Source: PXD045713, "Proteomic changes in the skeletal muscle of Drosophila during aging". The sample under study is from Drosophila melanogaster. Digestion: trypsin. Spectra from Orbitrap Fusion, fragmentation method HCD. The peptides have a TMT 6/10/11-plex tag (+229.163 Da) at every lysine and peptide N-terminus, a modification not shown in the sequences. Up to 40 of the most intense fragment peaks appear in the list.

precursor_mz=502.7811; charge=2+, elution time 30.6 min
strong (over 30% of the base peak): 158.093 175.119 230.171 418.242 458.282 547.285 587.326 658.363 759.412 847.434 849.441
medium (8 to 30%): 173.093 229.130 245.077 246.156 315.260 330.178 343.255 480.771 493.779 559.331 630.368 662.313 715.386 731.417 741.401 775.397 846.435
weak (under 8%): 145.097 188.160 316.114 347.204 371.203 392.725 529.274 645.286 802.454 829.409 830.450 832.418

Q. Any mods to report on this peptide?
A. No reportable modification.

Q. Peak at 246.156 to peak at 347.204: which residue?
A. A residue mass of 101.048, that of threonine (T), matches the observed gap of 101.048.

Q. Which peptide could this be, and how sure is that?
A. LDEATAR [high]

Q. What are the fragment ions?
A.
- 145.097: internal-AT-28
- 158.093: y1-17
- 173.093: internal-AT
- 175.119: y1
- 229.130: y2-17
- 230.171: cleaved tag
- 245.077: internal-DE
- 246.156: y2
- 315.260: a1
- 316.114: internal-DEA
- 330.178: y3-17
- 343.255: b1
- 347.204: y3
- 418.242: y4
- 458.282: b2
- 493.779: precursor-18^2
- 529.274: y5-18
- 547.285: y5
- 559.331: a3
- 587.326: b3
- 630.368: a4
- 645.286: y6-17
- 658.363: b4
- 662.313: y6
- 731.417: a5
- 741.401: b5-18
- 759.412: b5
- 802.454: a6
- 830.450: b6

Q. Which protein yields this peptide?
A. Neuroglian (Nrg, P20241), residues 600 to 606; number of other genes with the same peptide: 1.